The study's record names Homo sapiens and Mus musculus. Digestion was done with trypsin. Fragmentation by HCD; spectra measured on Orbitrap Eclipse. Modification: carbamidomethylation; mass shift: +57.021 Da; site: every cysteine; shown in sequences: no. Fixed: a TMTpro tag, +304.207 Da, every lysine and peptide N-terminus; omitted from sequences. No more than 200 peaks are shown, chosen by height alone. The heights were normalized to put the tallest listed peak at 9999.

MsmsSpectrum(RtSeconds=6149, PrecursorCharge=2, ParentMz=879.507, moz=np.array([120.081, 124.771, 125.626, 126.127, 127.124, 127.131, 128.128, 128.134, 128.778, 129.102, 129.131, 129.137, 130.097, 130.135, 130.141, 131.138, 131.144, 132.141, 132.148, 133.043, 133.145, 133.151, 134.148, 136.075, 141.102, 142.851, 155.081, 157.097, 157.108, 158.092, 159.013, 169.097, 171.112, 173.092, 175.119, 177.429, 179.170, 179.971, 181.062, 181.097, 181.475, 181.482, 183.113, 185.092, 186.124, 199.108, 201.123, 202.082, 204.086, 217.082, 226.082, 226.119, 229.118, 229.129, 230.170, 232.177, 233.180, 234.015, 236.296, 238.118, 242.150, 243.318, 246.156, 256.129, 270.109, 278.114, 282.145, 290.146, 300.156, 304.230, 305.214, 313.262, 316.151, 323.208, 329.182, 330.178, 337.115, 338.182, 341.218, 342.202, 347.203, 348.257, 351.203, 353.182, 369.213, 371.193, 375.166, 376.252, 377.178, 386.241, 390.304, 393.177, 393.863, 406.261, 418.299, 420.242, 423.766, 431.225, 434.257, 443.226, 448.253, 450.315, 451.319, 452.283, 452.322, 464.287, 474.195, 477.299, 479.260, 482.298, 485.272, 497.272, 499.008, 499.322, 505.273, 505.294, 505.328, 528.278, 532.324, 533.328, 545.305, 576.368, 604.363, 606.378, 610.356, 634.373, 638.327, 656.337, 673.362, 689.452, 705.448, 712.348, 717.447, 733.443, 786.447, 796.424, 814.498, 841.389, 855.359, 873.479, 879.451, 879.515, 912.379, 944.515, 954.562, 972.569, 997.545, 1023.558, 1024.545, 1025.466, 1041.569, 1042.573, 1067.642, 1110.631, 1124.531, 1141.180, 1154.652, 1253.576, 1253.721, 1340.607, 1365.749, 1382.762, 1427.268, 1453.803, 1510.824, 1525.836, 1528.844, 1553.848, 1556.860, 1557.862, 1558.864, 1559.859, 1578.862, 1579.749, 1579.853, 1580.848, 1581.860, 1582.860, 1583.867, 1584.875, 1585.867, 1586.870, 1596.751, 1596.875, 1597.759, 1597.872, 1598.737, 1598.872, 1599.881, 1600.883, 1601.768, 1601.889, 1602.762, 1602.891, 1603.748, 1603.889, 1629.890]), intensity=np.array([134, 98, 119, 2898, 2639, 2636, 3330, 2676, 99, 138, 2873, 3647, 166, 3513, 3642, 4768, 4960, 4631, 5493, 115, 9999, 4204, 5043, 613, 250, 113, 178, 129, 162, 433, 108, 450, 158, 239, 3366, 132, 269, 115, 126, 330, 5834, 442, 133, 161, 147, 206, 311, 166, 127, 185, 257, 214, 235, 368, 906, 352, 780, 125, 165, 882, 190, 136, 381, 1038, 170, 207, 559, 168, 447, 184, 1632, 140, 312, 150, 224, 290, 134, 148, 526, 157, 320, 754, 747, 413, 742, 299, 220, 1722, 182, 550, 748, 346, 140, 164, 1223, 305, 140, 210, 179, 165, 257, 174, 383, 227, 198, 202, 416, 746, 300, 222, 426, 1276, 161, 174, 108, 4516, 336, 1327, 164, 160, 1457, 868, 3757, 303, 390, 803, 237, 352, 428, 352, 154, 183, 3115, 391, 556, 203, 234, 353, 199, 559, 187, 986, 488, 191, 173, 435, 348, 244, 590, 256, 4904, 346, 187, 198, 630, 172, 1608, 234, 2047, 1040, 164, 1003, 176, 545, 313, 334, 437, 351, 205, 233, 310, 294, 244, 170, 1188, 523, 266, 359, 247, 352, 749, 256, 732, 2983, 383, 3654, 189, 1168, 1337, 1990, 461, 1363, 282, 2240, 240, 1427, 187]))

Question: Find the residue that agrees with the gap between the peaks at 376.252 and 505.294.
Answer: The spacing of 129.042 matches glutamate (E), whose residue mass is 129.043.

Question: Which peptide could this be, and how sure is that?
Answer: AEVLPASLQPTTAR
Confidence in the match: firm, 99%

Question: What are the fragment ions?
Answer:
175.119  y_1
246.156  y_2
347.203  y_3
448.253  y_4
545.305  y_5
673.362  y_6
786.447  y_7
873.479  y_8
944.515  y_9
1041.569  y_10
1154.652  y_11
1253.721  y_12
1382.762  y_13
376.252  b_1
505.294  b_2
604.363  b_3
717.447  b_4
814.498  b_5
972.569  b_7
157.108  y_1-H2O
158.092  y_1-NH3
229.129  y_2-NH3
330.178  y_3-NH3
431.225  y_4-NH3
528.278  y_5-NH3
656.337  y_6-NH3
1023.558  y_10-H2O
1024.545  y_10-NH3
1365.749  y_13-NH3
954.562  b_7-H2O
1067.642  b_8-H2O
348.257  a_1
477.299  a_2
576.368  a_3
689.452  a_4
141.102  internal-PA-CO
155.081  internal-TA-H2O
169.097  internal-PA
171.112  internal-PT-CO
173.092  internal-TA
181.097  internal-PT-H2O
183.113  internal-SL-H2O
199.108  internal-PT
201.123  internal-SL
226.119  internal-QP
229.118  internal-EV
238.118  internal-PAS-H2O
242.150  internal-LQ
256.129  internal-PAS
282.145  internal-PTT-H2O
300.156  internal-PTT
329.182  internal-SLQ
342.202  internal-EVL
369.213  internal-LPAS
371.193  internal-PTTA
497.272  internal-PASLQ
305.214  whole tag
126.127  tag reporter
127.124  tag reporter
127.131  tag reporter
128.128  tag reporter
128.134  tag reporter
129.131  tag reporter
129.137  tag reporter
130.135  tag reporter
130.141  tag reporter
131.138  tag reporter
131.144  tag reporter
132.141  tag reporter
132.148  tag reporter
133.145  tag reporter
133.151  tag reporter
134.148  tag reporter
1042.573  y_10 13C